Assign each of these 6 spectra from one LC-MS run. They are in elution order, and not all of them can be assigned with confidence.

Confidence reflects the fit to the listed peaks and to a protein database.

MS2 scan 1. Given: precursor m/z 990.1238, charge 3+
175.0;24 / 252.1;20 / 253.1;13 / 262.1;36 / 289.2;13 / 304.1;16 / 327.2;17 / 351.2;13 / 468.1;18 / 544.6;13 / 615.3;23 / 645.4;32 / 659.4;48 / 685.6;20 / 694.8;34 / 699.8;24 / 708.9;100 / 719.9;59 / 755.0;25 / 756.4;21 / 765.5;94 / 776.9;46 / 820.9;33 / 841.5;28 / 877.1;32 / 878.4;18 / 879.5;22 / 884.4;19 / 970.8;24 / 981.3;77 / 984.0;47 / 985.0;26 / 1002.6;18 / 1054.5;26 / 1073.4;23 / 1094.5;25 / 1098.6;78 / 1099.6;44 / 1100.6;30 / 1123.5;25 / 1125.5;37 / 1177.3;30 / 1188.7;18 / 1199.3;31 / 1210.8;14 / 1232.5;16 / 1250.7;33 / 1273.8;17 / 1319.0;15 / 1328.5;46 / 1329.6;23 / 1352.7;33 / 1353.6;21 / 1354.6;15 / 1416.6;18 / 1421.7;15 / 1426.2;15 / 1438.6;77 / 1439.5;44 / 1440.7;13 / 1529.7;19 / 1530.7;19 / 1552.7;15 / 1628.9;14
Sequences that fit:
#1 GSGEHFGPDRNYVLPTDAGGSYKEEER with an M+1 precursor (confidence 90%)
Annotation:
175.0;24 [y(1)] / 252.1;20 [unknown] / 253.1;13 [unknown] / 262.1;36 [unknown] / 289.2;13 [unknown] / 304.1;16 [y(2)] / 327.2;17 [unknown] / 351.2;13 [unknown] / 468.1;18 [b(5)] / 544.6;13 [unknown] / 615.3;23 [b(6)] / 645.4;32 [unknown] / 659.4;48 [b(12)(2+)] / 685.6;20 [unknown] / 694.8;34 [unknown] / 699.8;24 [b(13)-18(2+) or b(21)-18(3+)] / 708.9;100 [b(13)(2+)] / 719.9;59 [y(13)(2+)] / 755.0;25 [unknown] / 756.4;21 [b(14)-18(2+)] / 765.5;94 [b(14)(2+)] / 776.9;46 [unknown] / 820.9;33 [unknown] / 841.5;28 [unknown] / 877.1;32 [unknown] / 878.4;18 [unknown] / 879.5;22 [unknown] / 884.4;19 [b(9)] / 970.8;24 [y(26)(3+)] / 981.3;77 [unknown] / 984.0;47 [precursor-18(3+)] / 985.0;26 [unknown] / 1002.6;18 [unknown] / 1054.5;26 [y(9)] / 1073.4;23 [unknown] / 1094.5;25 [unknown] / 1098.6;78 [unknown] / 1099.6;44 [unknown] / 1100.6;30 [unknown] / 1123.5;25 [unknown] / 1125.5;37 [y(10)] / 1177.3;30 [y(21)(2+)] / 1188.7;18 [unknown] / 1199.3;31 [unknown] / 1210.8;14 [unknown] / 1232.5;16 [unknown] / 1250.7;33 [y(22)(2+)] / 1273.8;17 [unknown] / 1319.0;15 [y(23)(2+)] / 1328.5;46 [unknown] / 1329.6;23 [unknown] / 1352.7;33 [unknown] / 1353.6;21 [unknown] / 1354.6;15 [unknown] / 1416.6;18 [b(13)] / 1421.7;15 [y(13)-17] / 1426.2;15 [unknown] / 1438.6;77 [y(13)] / 1439.5;44 [y(13)+i] / 1440.7;13 [unknown] / 1529.7;19 [b(14)] / 1530.7;19 [b(14)+i] / 1552.7;15 [unknown] / 1628.9;14 [unknown]

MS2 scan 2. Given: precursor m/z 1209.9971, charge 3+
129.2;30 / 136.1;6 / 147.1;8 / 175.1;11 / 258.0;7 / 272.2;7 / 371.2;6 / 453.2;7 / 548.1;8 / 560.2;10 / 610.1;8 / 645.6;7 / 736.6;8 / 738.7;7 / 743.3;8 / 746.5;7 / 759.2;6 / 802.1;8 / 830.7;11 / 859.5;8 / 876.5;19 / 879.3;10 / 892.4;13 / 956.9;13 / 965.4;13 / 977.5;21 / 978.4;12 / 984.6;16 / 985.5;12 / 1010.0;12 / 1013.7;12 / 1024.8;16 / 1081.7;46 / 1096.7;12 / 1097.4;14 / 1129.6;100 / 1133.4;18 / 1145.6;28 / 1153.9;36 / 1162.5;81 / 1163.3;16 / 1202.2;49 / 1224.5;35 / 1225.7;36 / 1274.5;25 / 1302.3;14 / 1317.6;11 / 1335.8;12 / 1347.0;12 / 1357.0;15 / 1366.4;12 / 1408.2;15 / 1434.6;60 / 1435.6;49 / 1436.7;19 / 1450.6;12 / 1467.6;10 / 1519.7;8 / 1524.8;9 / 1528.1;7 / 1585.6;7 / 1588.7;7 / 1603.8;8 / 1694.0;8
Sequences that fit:
#1 LKPLELTQTHWVTLHNIHQLPPDQSQIQ(deam)LAK (confidence 35%)
#2 LKPLELTQTHWVTLHNIHQLPPDQSQ(deam)IQLAK (confidence 25%)
#3 LKPLELTQTHWVTLHNIHQLPPDQ(deam)SQIQLAK (confidence 20%)
Positional isomers that this scan does not fully resolve.
Annotation (first sequence):
129.2;30 [y(1)-18] / 136.1;6 [unknown] / 147.1;8 [y(1)] / 175.1;11 [unknown] / 258.0;7 [unknown] / 272.2;7 [unknown] / 371.2;6 [unknown] / 453.2;7 [unknown] / 548.1;8 [unknown] / 560.2;10 [unknown] / 610.1;8 [unknown] / 645.6;7 [unknown] / 736.6;8 [unknown] / 738.7;7 [unknown] / 743.3;8 [unknown] / 746.5;7 [unknown] / 759.2;6 [unknown] / 802.1;8 [b(20)(3+)] / 830.7;11 [unknown] / 859.5;8 [unknown] / 876.5;19 [unknown] / 879.3;10 [unknown] / 892.4;13 [unknown] / 956.9;13 [b(16)(2+)] / 965.4;13 [unknown] / 977.5;21 [unknown] / 978.4;12 [unknown] / 984.6;16 [y(17)(2+)] / 985.5;12 [unknown] / 1010.0;12 [unknown] / 1013.7;12 [unknown] / 1024.8;16 [b(9)] / 1081.7;46 [b(18)(2+)] / 1096.7;12 [unknown] / 1097.4;14 [y(28)(3+)] / 1129.6;100 [y(29)(3+)] / 1133.4;18 [unknown] / 1145.6;28 [b(19)(2+)] / 1153.9;36 [unknown] / 1162.5;81 [unknown] / 1163.3;16 [unknown] / 1202.2;49 [b(20)(2+)] / 1224.5;35 [unknown] / 1225.7;36 [y(11)] / 1274.5;25 [unknown] / 1302.3;14 [unknown] / 1317.6;11 [unknown] / 1335.8;12 [unknown] / 1347.0;12 [unknown] / 1357.0;15 [b(23)(2+)] / 1366.4;12 [unknown] / 1408.2;15 [y(24)-18(2+)] / 1434.6;60 [unknown] / 1435.6;49 [unknown] / 1436.7;19 [unknown] / 1450.6;12 [unknown] / 1467.6;10 [y(25)(2+)] / 1519.7;8 [unknown] / 1524.8;9 [y(26)(2+)] / 1528.1;7 [b(26)(2+)] / 1585.6;7 [unknown] / 1588.7;7 [y(27)(2+)] / 1603.8;8 [y(14)] / 1694.0;8 [y(29)(2+)]

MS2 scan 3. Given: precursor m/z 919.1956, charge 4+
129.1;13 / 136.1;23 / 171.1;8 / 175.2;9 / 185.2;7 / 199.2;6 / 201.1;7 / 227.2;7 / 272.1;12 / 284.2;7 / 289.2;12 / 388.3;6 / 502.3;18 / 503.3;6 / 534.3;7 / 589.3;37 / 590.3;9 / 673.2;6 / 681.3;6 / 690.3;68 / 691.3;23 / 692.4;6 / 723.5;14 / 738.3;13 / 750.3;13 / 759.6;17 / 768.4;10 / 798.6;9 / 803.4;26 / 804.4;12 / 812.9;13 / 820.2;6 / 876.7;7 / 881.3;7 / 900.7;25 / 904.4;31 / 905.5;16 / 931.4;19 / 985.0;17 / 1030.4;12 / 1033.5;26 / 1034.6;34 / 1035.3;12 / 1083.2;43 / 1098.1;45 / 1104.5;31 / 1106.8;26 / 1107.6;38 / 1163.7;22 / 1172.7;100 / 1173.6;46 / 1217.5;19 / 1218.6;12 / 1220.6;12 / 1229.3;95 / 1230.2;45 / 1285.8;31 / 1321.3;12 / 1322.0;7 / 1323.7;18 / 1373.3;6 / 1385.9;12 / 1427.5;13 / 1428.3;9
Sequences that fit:
#1 AKGGGDETFVQGRYEGFGPN(deam)GSMIIAETLTSNVNR (confidence 60%)
#2 AKGGGDETFVQ(deam)GRYEGFGPNGSMIIAETLTSNVNR (confidence 5%)
Positional isomers that this scan does not fully resolve.
Annotation (first sequence):
129.1;13 [b(3)(2+)] / 136.1;23 [immonium Y] / 171.1;8 [unknown] / 175.2;9 [y(1)] / 185.2;7 [unknown] / 199.2;6 [unknown] / 201.1;7 [unknown] / 227.2;7 [unknown] / 272.1;12 [y(2)-17] / 284.2;7 [unknown] / 289.2;12 [y(2)] / 388.3;6 [y(3)] / 502.3;18 [y(4)] / 503.3;6 [y(4)+i] / 534.3;7 [unknown] / 589.3;37 [y(5)] / 590.3;9 [y(5)+i] / 673.2;6 [y(6)-17] / 681.3;6 [unknown] / 690.3;68 [y(6)] / 691.3;23 [y(6)+i] / 692.4;6 [unknown] / 723.5;14 [unknown] / 738.3;13 [b(22)(3+)] / 750.3;13 [unknown] / 759.6;17 [unknown] / 768.4;10 [unknown] / 798.6;9 [b(15)(2+)] / 803.4;26 [y(7)] / 804.4;12 [y(7)+i] / 812.9;13 [unknown] / 820.2;6 [unknown] / 876.7;7 [unknown] / 881.3;7 [b(26)(3+)] / 900.7;25 [b(17)(2+) or y(17)-18(2+)] / 904.4;31 [y(8)] / 905.5;16 [y(8)+i] / 931.4;19 [unknown] / 985.0;17 [unknown] / 1030.4;12 [unknown] / 1033.5;26 [y(9)] / 1034.6;34 [unknown] / 1035.3;12 [unknown] / 1083.2;43 [unknown] / 1098.1;45 [b(22)-18(2+)] / 1104.5;31 [y(10)] / 1106.8;26 [b(22)(2+)] / 1107.6;38 [unknown] / 1163.7;22 [b(23)-18(2+)] / 1172.7;100 [b(23)(2+)] / 1173.6;46 [unknown] / 1217.5;19 [y(11)] / 1218.6;12 [y(11)+i] / 1220.6;12 [unknown] / 1229.3;95 [b(24)(2+)] / 1230.2;45 [unknown] / 1285.8;31 [b(25)(2+)] / 1321.3;12 [b(26)(2+)] / 1322.0;7 [unknown] / 1323.7;18 [unknown] / 1373.3;6 [unknown] / 1385.9;12 [b(27)(2+)] / 1427.5;13 [unknown] / 1428.3;9 [unknown]

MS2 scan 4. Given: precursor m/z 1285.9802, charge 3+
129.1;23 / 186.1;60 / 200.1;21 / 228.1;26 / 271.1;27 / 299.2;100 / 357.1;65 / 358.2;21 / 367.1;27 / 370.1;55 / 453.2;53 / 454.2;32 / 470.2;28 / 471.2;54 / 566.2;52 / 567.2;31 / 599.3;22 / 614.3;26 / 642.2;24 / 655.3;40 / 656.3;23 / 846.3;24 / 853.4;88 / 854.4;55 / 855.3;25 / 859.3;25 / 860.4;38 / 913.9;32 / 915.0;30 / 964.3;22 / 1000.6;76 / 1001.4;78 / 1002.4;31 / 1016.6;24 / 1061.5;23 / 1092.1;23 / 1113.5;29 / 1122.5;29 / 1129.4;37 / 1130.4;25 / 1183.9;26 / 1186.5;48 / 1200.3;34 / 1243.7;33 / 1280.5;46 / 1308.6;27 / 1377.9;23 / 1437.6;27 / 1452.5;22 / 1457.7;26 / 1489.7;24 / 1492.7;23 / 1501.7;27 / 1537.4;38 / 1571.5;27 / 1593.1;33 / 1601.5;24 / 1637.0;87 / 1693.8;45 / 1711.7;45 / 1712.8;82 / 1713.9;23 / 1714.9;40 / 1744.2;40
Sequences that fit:
#1 NALATIAQAQEESLGDNKPADDLLN(deam)LEGVDRDLAFK (confidence 20%)
#2 NALATIAQAQEESLGDN(deam)KPADDLLNLEGVDRDLAFK (confidence 15%)
Positional isomers that this scan does not fully resolve.
Annotation (first sequence):
129.1;23 [y(1)-18] / 186.1;60 [b(2)] / 200.1;21 [unknown] / 228.1;26 [unknown] / 271.1;27 [a(3)] / 299.2;100 [b(3)] / 357.1;65 [unknown] / 358.2;21 [unknown] / 367.1;27 [unknown] / 370.1;55 [b(4)] / 453.2;53 [b(5)-18] / 454.2;32 [unknown] / 470.2;28 [unknown] / 471.2;54 [b(5)] / 566.2;52 [unknown] / 567.2;31 [unknown] / 599.3;22 [unknown] / 614.3;26 [unknown] / 642.2;24 [unknown] / 655.3;40 [b(7)] / 656.3;23 [unknown] / 846.3;24 [unknown] / 853.4;88 [unknown] / 854.4;55 [unknown] / 855.3;25 [unknown] / 859.3;25 [unknown] / 860.4;38 [unknown] / 913.9;32 [unknown] / 915.0;30 [unknown] / 964.3;22 [unknown] / 1000.6;76 [unknown] / 1001.4;78 [y(18)(2+) or y(27)(3+)] / 1002.4;31 [unknown] / 1016.6;24 [unknown] / 1061.5;23 [unknown] / 1092.1;23 [unknown] / 1113.5;29 [y(20)-18(2+)] / 1122.5;29 [y(20)(2+)] / 1129.4;37 [y(31)(3+)] / 1130.4;25 [unknown] / 1183.9;26 [b(23)(2+)] / 1186.5;48 [unknown] / 1200.3;34 [unknown] / 1243.7;33 [unknown] / 1280.5;46 [unknown] / 1308.6;27 [y(24)(2+)] / 1377.9;23 [unknown] / 1437.6;27 [y(26)(2+)] / 1452.5;22 [unknown] / 1457.7;26 [unknown] / 1489.7;24 [unknown] / 1492.7;23 [y(27)-18(2+)] / 1501.7;27 [y(27)(2+)] / 1537.4;38 [y(28)(2+)] / 1571.5;27 [unknown] / 1593.1;33 [unknown] / 1601.5;24 [y(29)(2+)] / 1637.0;87 [y(30)(2+)] / 1693.8;45 [y(31)(2+)] / 1711.7;45 [unknown] / 1712.8;82 [unknown] / 1713.9;23 [unknown] / 1714.9;40 [unknown] / 1744.2;40 [y(32)(2+)]

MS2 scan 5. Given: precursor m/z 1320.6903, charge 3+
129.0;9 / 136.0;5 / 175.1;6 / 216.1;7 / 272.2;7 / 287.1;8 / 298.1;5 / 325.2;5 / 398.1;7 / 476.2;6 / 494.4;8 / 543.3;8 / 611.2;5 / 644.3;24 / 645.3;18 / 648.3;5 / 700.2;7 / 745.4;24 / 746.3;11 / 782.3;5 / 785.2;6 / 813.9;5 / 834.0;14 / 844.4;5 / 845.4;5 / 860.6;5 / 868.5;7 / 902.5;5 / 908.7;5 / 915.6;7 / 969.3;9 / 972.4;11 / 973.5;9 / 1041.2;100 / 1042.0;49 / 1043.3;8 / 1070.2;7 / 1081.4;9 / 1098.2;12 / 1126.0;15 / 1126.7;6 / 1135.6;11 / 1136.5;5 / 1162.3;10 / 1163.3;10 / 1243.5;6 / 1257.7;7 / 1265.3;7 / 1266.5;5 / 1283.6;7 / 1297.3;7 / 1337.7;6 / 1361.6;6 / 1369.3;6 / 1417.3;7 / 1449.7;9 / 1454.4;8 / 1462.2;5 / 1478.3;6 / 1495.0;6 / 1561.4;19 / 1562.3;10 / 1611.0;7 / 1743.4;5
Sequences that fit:
#1 GATIPYHPSLSLGTVLLSANQGFSVQGQYGAVTPAEVTK with an M+1 precursor (confidence 30%)
#2 GATIPYHPSLSLGTVLLSANQGFSVQGQ(deam)YGAVTPAEVTK (confidence 25%)
#3 GATIPYHPSLSLGTVLLSANQGFSVQ(deam)GQYGAVTPAEVTK (confidence 25%)
Annotation (first sequence):
129.0;9 [b(2)] / 136.0;5 [immonium Y] / 175.1;6 [unknown] / 216.1;7 [unknown] / 272.2;7 [unknown] / 287.1;8 [unknown] / 298.1;5 [unknown] / 325.2;5 [b(4)-18] / 398.1;7 [unknown] / 476.2;6 [y(4)] / 494.4;8 [unknown] / 543.3;8 [unknown] / 611.2;5 [unknown] / 644.3;24 [y(6)] / 645.3;18 [unknown] / 648.3;5 [unknown] / 700.2;7 [unknown] / 745.4;24 [y(7)] / 746.3;11 [y(7)+i] / 782.3;5 [unknown] / 785.2;6 [unknown] / 813.9;5 [unknown] / 834.0;14 [unknown] / 844.4;5 [y(8)] / 845.4;5 [unknown] / 860.6;5 [unknown] / 868.5;7 [unknown] / 902.5;5 [unknown] / 908.7;5 [unknown] / 915.6;7 [y(9)] / 969.3;9 [unknown] / 972.4;11 [y(10)] / 973.5;9 [unknown] / 1041.2;100 [y(20)(2+)] / 1042.0;49 [unknown] / 1043.3;8 [unknown] / 1070.2;7 [unknown] / 1081.4;9 [unknown] / 1098.2;12 [unknown] / 1126.0;15 [unknown] / 1126.7;6 [unknown] / 1135.6;11 [y(11)] / 1136.5;5 [y(11)+i] / 1162.3;10 [unknown] / 1163.3;10 [b(23)(2+)] / 1243.5;6 [unknown] / 1257.7;7 [unknown] / 1265.3;7 [unknown] / 1266.5;5 [unknown] / 1283.6;7 [unknown] / 1297.3;7 [unknown] / 1337.7;6 [unknown] / 1361.6;6 [y(27)(2+)] / 1369.3;6 [unknown] / 1417.3;7 [unknown] / 1449.7;9 [unknown] / 1454.4;8 [unknown] / 1462.2;5 [unknown] / 1478.3;6 [unknown] / 1495.0;6 [unknown] / 1561.4;19 [unknown] / 1562.3;10 [unknown] / 1611.0;7 [unknown] / 1743.4;5 [unknown]

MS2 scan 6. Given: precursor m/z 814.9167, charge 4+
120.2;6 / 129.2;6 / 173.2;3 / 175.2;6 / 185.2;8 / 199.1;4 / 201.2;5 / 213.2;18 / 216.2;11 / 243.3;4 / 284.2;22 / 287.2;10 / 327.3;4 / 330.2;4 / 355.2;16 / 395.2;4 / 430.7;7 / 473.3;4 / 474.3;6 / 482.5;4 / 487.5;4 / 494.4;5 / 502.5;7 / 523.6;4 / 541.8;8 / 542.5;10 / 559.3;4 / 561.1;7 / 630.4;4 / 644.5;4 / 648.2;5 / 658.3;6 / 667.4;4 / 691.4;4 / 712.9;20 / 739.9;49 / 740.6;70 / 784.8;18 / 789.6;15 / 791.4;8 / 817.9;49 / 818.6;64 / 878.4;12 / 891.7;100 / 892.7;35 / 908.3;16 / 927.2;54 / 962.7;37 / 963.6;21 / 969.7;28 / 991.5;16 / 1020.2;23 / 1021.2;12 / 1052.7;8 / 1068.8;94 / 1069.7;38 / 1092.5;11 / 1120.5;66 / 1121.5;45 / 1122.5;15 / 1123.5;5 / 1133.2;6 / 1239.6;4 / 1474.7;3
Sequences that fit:
#1 VGDK(carb)TTFSLEPDAAFGVPSPDLIQYFSRR (confidence 75%)
Annotation:
120.2;6 [immonium F] / 129.2;6 [a(2)] / 173.2;3 [unknown] / 175.2;6 [y(1)] / 185.2;8 [unknown] / 199.1;4 [unknown] / 201.2;5 [unknown] / 213.2;18 [b(4)-18(2+)] / 216.2;11 [unknown] / 243.3;4 [unknown] / 284.2;22 [unknown] / 287.2;10 [unknown] / 327.3;4 [unknown] / 330.2;4 [unknown] / 355.2;16 [unknown] / 395.2;4 [unknown] / 430.7;7 [unknown] / 473.3;4 [unknown] / 474.3;6 [unknown] / 482.5;4 [unknown] / 487.5;4 [unknown] / 494.4;5 [unknown] / 502.5;7 [unknown] / 523.6;4 [unknown] / 541.8;8 [y(8)(2+)] / 542.5;10 [unknown] / 559.3;4 [unknown] / 561.1;7 [unknown] / 630.4;4 [unknown] / 644.5;4 [unknown] / 648.2;5 [unknown] / 658.3;6 [unknown] / 667.4;4 [b(12)(2+)] / 691.4;4 [y(11)(2+)] / 712.9;20 [y(19)(3+)] / 739.9;49 [y(12)(2+)] / 740.6;70 [unknown] / 784.8;18 [unknown] / 789.6;15 [y(13)(2+)] / 791.4;8 [unknown] / 817.9;49 [y(14)(2+)] / 818.6;64 [unknown] / 878.4;12 [unknown] / 891.7;100 [y(15)(2+)] / 892.7;35 [unknown] / 908.3;16 [unknown] / 927.2;54 [y(16)(2+)] / 962.7;37 [y(17)(2+)] / 963.6;21 [unknown] / 969.7;28 [y(7)] / 991.5;16 [unknown] / 1020.2;23 [y(18)(2+)] / 1021.2;12 [unknown] / 1052.7;8 [unknown] / 1068.8;94 [y(19)(2+)] / 1069.7;38 [unknown] / 1092.5;11 [unknown] / 1120.5;66 [unknown] / 1121.5;45 [unknown] / 1122.5;15 [unknown] / 1123.5;5 [unknown] / 1133.2;6 [y(20)(2+)] / 1239.6;4 [unknown] / 1474.7;3 [unknown]

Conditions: Proteolysis was carried out with trypsin. Spectra were recorded on Orbitrap Fusion using HCD fragmentation. Expect fragment mass errors of up to 0.5 m/z.